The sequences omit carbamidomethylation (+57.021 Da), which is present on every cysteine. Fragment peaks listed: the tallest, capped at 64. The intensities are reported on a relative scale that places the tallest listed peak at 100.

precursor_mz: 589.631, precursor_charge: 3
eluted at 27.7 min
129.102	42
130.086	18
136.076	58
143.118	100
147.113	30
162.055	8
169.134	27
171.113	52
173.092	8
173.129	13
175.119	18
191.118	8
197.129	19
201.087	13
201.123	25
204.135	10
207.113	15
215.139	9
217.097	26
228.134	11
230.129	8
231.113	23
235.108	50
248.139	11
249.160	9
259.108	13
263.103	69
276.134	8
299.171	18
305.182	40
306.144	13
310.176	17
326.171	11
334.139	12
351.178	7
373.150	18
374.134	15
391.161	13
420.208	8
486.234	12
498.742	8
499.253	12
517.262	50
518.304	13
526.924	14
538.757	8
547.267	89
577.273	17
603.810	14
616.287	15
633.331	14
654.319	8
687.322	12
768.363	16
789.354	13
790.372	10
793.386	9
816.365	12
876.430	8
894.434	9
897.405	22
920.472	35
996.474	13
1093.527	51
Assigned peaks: {"y1 +K": 147.11, "y2 +G": 204.14, "y3 +T": 305.18, "y4 +D": 420.21, "y5 +P": 517.26, "y6 +H": 654.32, "y7 +N": 768.36, "y8 +E": 897.41, "y9 +V": 996.47, "y9 2+": 498.74, "y10 +P": 1093.53, "y10 2+": 547.27, "y11 2+ +L": 603.81, "b2 +AV": 171.11, "b3 +Q": 299.17, "y1-H2O": 129.10, "y1-NH3": 130.09, "y5-H2O": 499.25, "y10-NH3 2+": 538.76, "y14-NH3 2+": 790.37, "a2": 143.12, "int(PV-CO)": 169.13, "int(PV)": 197.13, "int(VQ)": 228.13, "int(FD-CO)": 235.11, "int(QF-CO)": 248.14, "int(FD)": 263.10, "int(QF)": 276.13, "int(DLP)": 326.17, "int(QFD)": 391.16, "int(PVENH)": 577.27}
Candidates, best first:
* AVQFDLPVENHPDTGK 0.99
Mods: none
Molecular formula: C78H119N21O26
Matched intensity: 63%
Protein: ATP-grasp domain-containing protein (VSAL_I1881, B6EGI6)
Position in protein: 209-224
Order taken from the database: A1-V2, F4-D5

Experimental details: Taxonomy: Aliivibrio salmonicida LFI1238. Conditions of this sample: strain: LFI1238; medium: minimal medium with 1% beta-chitin as sole carbon source; time: mid-exponential phase. Protease for the digest: trypsin. How were the spectra acquired? On Q Exactive, using HCD.